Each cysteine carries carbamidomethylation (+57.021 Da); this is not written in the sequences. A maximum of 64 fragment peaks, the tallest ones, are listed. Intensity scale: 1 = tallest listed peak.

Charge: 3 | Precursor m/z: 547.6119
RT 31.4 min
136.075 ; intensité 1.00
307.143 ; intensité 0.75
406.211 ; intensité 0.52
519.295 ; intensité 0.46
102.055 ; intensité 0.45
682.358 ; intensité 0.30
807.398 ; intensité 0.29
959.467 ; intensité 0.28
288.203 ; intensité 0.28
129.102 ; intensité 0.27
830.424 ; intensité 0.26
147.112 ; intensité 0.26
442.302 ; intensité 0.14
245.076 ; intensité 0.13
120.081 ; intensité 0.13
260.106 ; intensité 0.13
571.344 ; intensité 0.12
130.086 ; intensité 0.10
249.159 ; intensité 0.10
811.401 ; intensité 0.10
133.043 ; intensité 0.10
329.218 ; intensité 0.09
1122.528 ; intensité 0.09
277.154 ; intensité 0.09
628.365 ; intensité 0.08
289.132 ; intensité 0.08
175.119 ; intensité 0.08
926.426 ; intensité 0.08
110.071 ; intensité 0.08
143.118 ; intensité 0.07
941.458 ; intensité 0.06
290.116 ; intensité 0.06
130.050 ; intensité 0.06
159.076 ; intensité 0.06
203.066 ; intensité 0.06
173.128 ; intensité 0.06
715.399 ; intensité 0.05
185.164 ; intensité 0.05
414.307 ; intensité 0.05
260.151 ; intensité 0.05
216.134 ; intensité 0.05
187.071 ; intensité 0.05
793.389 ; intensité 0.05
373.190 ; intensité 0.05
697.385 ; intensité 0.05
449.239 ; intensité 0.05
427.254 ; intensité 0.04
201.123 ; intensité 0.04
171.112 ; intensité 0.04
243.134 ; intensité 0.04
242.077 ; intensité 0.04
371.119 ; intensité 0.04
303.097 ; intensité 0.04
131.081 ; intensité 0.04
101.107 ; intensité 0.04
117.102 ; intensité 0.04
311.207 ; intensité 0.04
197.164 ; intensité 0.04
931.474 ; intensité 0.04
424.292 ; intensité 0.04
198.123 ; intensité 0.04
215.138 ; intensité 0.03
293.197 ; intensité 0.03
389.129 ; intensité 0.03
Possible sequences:
1. KSILEGSDEYLVCK (99%)
Elemental formula: C71H117N17O25S | Matched intensity: 83% | Bonds covered: 12 of 13 | Precursor neutral mass: 1639.814 Da
Annotated peaks: a1 (101.11), imm E (102.06), y1-18 (129.10), y1-17 (130.09), imm C(cam) (133.04), imm Y (136.08), y1 (147.11), EG-28 internal (159.08), SI-28 internal (173.13), EG internal (187.07), b2-18 (198.12), SI internal (201.12), SD internal (203.07), LE-28 internal (215.14), b2 (216.13), LE internal (243.13), DE internal (245.08), YL-28 internal (249.16), VC internal (260.11), y4^2 (260.15), YL internal (277.15), y2-18 (289.13), y2-17 (290.12), y2 (307.14), b3-18 (311.21), b3 (329.22), LVC internal (373.19), EGSD internal (389.13), y3 (406.21), a4 (414.31), b4-18 (424.29), b4 (442.30), y4 (519.30), b5 (571.34), b6 (628.37), y5 (682.36), b7-18 (697.39), b7 (715.40), y6-18 (793.39), y6 (811.40), b8 (830.42), y7 (926.43), a9 (931.47), b9-18 (941.46), b9 (959.47), b10 (1122.53)

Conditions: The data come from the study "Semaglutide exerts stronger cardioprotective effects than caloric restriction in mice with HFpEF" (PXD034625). Sample from Mus musculus. Experimental condition: material: blood plasma. Digestion was done with trypsin. These are HCD spectra.